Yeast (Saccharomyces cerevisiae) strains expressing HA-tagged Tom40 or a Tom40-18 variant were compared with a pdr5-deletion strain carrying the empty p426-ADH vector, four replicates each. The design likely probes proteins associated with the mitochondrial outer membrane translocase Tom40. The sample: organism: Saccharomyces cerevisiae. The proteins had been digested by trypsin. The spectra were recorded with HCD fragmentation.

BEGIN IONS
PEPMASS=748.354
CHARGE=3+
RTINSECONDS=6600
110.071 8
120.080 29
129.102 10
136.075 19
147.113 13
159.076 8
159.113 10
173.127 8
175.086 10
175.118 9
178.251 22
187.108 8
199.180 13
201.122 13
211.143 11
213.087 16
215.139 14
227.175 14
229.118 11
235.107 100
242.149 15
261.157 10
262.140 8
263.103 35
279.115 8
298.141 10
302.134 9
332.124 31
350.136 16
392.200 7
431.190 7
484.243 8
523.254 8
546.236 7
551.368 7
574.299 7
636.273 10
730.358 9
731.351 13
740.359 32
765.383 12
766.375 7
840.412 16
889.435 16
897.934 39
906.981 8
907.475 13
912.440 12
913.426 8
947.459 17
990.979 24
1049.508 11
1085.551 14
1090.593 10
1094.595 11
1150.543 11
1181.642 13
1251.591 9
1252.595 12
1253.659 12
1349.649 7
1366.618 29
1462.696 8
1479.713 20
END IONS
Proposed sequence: DFSVDSIIDTTHFLENFDK (0.99)
Chemical formula: C101H147N23O35
Share of listed intensity explained: 67%
Backbone bonds with an ion: 14 of 18
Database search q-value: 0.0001
Neutral mass: 2242.040 Da
Order not fixed by the main ion series: D1-F2, S6-I7, L14-E15, N16-F17
Assignments:
| m/z | ion |
|---|---|
| 147.113 | y1 |
| 262.140 | y2 |
| 523.254 | y4 |
| 765.383 | y6 |
| 912.440 | y7 |
| 1049.508 | y8 |
| 1150.543 | y9 |
| 1251.591 | y10 |
| 1366.618 | y11 |
| 1479.713 | y12 |
| 740.359 | y12 2+ |
| 840.412 | y14 2+ |
| 897.934 | y15 2+ |
| 947.459 | y16 2+ |
| 990.979 | y17 2+ |
| 263.103 | b2 |
| 350.136 | b3 |
| 129.102 | y1-H2O |
| 1462.696 | y12-NH3 |
| 731.351 | y12-H2O 2+ |
| 889.435 | y15-NH3 2+ |
| 332.124 | b3-H2O |
| 431.190 | b4-H2O |
| 235.107 | a2 |
| 159.113 | int(SV-CO) |
| 173.127 | int(SI-CO) |
| 187.108 | int(SV) |
| 199.180 | int(II-CO) |
| 201.122 | int(SI) |
| 227.175 | int(II) |
| 229.118 | int(ID) |
| 302.134 | int(SVD) |
| 110.071 | H immonium |
| 120.080 | F immonium |
| 1252.595 | y10 iso1 |